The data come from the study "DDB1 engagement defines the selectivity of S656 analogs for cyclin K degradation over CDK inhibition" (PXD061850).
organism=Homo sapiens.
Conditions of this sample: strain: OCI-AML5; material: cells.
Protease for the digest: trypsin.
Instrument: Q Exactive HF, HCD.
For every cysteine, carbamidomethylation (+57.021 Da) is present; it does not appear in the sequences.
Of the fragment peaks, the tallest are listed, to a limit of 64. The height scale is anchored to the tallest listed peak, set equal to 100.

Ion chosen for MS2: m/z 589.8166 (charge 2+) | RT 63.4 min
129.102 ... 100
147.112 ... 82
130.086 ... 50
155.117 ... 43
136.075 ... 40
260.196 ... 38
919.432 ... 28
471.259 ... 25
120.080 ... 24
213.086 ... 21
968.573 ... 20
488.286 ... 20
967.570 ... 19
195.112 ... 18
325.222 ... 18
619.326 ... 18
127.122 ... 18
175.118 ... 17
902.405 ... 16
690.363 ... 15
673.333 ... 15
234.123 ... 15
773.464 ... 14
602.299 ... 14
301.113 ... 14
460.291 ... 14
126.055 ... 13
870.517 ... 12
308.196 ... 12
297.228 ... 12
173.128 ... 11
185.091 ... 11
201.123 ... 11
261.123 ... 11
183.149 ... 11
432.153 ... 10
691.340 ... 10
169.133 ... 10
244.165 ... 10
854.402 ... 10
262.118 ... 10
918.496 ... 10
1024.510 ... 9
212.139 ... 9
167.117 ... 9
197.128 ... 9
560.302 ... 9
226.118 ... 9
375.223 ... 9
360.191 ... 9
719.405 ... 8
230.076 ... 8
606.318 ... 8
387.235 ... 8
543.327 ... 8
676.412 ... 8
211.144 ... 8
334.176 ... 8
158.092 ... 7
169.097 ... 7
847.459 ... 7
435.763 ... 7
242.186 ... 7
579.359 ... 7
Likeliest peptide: [Delta:H(2)C(2)]-KGLYMANDLK [0.90]
Calculated mass: 1177.6165 Da | Bonds covered: 9 of 9 | Measured neutral mass: 1177.619 Da
Fragment ions: 147.11: y1, 260.20: y2, 375.22: y3, 560.30: y5, 691.34: y6, 854.40: y7, 1024.51: y9, 155.12: b1, 212.14: b2, 325.22: b3, 488.29: b4, 619.33: b5, 690.36: b6, 919.43: b8, 129.10: y1-18, 130.09: y1-17, 242.19: y2-18, 195.11: b2-17, 308.20: b3-17, 471.26: b4-17, 602.30: b5-17, 673.33: b6-17, 902.41: b8-17, 127.12: a1, 297.23: a3, 460.29: a4, 230.08: int(ND), 301.11: int(AND), 334.18: int(GLY), 432.15: int(MAND), 136.08: imm(Y)